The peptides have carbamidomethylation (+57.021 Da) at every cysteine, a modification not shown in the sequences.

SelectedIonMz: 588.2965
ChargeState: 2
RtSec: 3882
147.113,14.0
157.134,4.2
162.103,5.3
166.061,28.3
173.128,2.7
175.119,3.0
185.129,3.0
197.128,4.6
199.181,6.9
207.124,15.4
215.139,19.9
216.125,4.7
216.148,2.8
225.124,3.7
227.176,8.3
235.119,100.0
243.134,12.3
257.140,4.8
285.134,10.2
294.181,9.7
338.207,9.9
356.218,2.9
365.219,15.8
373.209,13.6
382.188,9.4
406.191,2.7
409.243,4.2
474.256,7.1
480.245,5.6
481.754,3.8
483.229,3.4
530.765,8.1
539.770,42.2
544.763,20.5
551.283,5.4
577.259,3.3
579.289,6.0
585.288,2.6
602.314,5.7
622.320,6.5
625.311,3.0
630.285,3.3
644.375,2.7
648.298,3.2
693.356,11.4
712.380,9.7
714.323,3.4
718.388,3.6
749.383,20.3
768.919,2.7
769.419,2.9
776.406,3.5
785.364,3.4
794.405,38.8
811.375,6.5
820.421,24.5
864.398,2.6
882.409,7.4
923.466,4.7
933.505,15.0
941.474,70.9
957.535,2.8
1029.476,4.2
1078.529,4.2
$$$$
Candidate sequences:
1) PHFTAAADAFK - 99%
Chemical formula: C55H78N14O15 | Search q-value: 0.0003 | Protein match: Protein disulfide-isomerase A5 (PDIA5, Q2KIL5) | Location: 436-446 | Protein's organism: Bos taurus
Fragment assignments:
y1	147.11
a2	207.12
b2	235.12
internal HF-CO	257.14
internal HF	285.13
y2	294.18
y3	365.22
b3	382.19
b8^2	406.19
y4	480.25
y10-H2O^2	530.77
y10^2	539.77
y5	551.28
precursor-H2O^2	579.29
y6	622.32
b6	625.31
y7	693.36
y8	794.41
b8	811.38
b9-H2O	864.40
b9	882.41
y9-H2O	923.47
y9	941.47
b10	1029.48
y10	1078.53

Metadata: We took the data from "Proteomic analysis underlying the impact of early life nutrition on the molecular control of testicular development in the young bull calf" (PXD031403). Biological source: Bos taurus. Recorded for this sample: material: testes parenchyma. Proteolysis was carried out with trypsin. MS2 spectra: HCD, acquired on Q Exactive.